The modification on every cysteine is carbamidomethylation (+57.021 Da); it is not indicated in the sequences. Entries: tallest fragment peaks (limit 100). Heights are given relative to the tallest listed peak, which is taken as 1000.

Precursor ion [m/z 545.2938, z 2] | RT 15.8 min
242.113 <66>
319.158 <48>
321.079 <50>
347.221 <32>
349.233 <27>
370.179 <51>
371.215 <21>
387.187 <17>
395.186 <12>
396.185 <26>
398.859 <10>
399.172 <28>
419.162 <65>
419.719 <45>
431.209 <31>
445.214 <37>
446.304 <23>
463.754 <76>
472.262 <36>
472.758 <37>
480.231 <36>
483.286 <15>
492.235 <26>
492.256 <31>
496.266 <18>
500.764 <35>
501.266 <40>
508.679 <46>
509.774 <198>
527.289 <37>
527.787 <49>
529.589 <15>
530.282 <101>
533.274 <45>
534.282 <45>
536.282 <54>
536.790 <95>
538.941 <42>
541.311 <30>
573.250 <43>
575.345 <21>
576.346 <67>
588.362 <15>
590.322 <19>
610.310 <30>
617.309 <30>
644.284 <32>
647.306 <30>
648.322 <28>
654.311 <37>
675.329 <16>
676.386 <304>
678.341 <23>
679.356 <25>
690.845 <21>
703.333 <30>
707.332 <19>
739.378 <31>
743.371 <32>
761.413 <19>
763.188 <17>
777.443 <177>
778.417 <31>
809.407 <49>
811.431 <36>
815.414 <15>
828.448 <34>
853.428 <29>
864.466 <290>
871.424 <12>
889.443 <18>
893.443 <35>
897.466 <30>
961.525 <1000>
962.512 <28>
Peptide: AGPSTTEVVTK (prob. 0.99)
Modified residues: none | Mass error: +1.6 ppm | Explained intensity: 57% | Bonds covered: 8 of 10 | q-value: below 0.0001 | Taxon: Flavobacterium johnsoniae | Measured neutral mass: 1088.573 Da | Order taken from the database: V9-K11
Fragment matches: {"y4+": 446.304, "y5+": 575.345, "y6+": 676.386, "y7+": 777.443, "y8+": 864.466, "y9+": 961.525, "y10++": 509.774, "b7+": 644.284, "b8+": 743.371, "y9-H2O++": 472.262, "y9-NH3++": 472.758, "y10-H2O++": 500.764, "y10-NH3++": 501.266, "b5-H2O+": 396.185, "parent-H2O++": 536.282, "parent-NH3++": 536.790, "GPS internal": 242.113, "PSTT internal": 387.187}

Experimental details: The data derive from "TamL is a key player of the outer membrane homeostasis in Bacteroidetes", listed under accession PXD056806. Species sampled: Flavobacterium johnsoniae. Recorded for this sample: medium: CYE medium. Peptides were produced with trypsin as the protease. Instrument: timsTOF Pro.